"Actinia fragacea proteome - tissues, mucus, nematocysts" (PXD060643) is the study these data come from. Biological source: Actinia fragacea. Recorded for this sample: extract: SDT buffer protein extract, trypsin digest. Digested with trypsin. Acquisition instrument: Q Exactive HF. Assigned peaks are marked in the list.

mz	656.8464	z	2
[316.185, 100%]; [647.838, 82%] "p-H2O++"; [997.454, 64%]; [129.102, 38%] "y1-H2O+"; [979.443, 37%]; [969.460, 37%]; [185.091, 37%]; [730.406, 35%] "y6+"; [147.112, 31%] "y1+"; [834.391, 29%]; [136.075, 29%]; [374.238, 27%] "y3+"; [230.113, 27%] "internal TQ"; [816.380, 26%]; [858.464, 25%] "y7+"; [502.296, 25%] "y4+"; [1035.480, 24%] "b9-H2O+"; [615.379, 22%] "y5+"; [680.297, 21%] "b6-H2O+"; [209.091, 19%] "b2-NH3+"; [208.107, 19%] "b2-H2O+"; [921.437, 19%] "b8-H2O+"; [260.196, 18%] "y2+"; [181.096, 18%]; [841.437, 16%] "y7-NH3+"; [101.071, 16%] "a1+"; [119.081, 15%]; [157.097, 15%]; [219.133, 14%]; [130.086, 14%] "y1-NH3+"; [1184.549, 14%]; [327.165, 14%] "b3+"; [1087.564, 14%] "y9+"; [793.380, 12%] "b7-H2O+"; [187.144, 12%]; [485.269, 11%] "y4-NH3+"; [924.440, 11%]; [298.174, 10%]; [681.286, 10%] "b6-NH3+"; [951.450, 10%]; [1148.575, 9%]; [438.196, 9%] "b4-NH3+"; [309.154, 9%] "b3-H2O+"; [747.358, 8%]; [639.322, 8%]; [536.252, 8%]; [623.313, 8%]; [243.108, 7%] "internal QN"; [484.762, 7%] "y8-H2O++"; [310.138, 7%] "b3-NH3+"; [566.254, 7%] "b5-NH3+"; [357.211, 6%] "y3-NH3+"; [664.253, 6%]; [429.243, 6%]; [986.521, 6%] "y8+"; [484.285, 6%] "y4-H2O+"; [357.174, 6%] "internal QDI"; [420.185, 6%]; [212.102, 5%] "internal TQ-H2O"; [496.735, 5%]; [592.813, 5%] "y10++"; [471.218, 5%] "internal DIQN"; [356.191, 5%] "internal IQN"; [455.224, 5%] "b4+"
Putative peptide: QPTQQDIQNLK
Confidence: 0.99
Alternatives: none
Modifications: none; Elemental formula: C55H93N17O20; Theoretical neutral mass: 1311.6783 Da; Intensity explained: 54%; Bond coverage: 10 of 10; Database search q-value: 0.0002; From protein: Toll-interacting protein-like (LOC116294132, A0A6P8HR13); Precursor neutral mass: 1311.678 Da; Order taken from the database: none